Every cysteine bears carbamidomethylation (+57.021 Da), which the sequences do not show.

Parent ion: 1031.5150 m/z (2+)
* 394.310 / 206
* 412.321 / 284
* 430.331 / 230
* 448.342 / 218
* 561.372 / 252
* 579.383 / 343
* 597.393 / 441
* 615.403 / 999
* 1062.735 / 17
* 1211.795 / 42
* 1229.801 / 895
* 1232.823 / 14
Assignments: nothing assigned
Sequence: NGPVEAAFSVYEDFLLYK (60%)
Observed mass: 2061.015 Da

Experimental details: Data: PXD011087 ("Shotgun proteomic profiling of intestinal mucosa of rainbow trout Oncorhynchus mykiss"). Sampled organism(s): Oncorhynchus mykiss. Rainbow trout were bath-exposed to Yersinia ruckeri biotype 1 (CSF007-82) or biotype 2 (A7959-11), or mock-exposed to sterile broth, and the posterior intestinal mucosa was sampled to profile proteome changes. Pools of three fish form three biological replicates per group; these runs are the information-dependent acquisition runs at 3 days post exposure. The peptides come from proteins digested with trypsin. The instrument used was TripleTOF 5600.